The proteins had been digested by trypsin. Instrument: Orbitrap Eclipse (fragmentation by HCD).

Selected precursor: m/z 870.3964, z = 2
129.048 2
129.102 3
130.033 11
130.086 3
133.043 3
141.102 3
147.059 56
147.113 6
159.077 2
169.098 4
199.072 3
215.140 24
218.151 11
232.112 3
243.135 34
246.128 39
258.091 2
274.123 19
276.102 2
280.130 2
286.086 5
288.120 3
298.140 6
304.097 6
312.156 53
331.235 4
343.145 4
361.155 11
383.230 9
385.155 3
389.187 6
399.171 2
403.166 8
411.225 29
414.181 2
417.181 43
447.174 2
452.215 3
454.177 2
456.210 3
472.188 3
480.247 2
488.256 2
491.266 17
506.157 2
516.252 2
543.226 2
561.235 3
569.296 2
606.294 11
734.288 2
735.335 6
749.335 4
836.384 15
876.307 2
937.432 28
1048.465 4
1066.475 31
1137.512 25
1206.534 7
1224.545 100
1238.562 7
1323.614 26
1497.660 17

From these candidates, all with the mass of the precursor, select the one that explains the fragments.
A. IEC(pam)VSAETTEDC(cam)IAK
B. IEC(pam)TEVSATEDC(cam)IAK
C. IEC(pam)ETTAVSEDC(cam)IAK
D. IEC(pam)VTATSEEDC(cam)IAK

Which one? A, IEC(pam)VSAETTEDC(cam)IAK.

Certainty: 90%
Identified fragments: y1-H2O at 129.10, y1-NH3 at 130.09, imm C(cam) at 133.04, y1 at 147.11, int SA at 159.08, a2 at 215.14, y2 at 218.15, b2 at 243.14, int C(pam)V-CO at 246.13, int C(pam)V at 274.12, int EC(pam)-CO at 276.10, int EC(pam)-H2O at 286.09, int SAE at 288.12, int EC(pam) at 304.10, y3 at 331.24, int C(pam)VS-H2O at 343.15, int C(pam)VS at 361.16, int EC(pam)V-H2O at 385.16, a3 at 389.19, b3-H2O at 399.17, int EC(pam)V at 403.17, b3 at 417.18, int TTED at 447.17, a4 at 488.26, y4 at 491.27, int TEDC(cam) at 506.16, b4 at 516.25, y5 at 606.29, y6 at 735.34, y13^2 at 749.34, y7 at 836.38, y8 at 937.43, y9-H2O at 1048.47, y9 at 1066.48, y10 at 1137.51, y11-H2O at 1206.53, y11 at 1224.55, y12 at 1323.61, y13 at 1497.66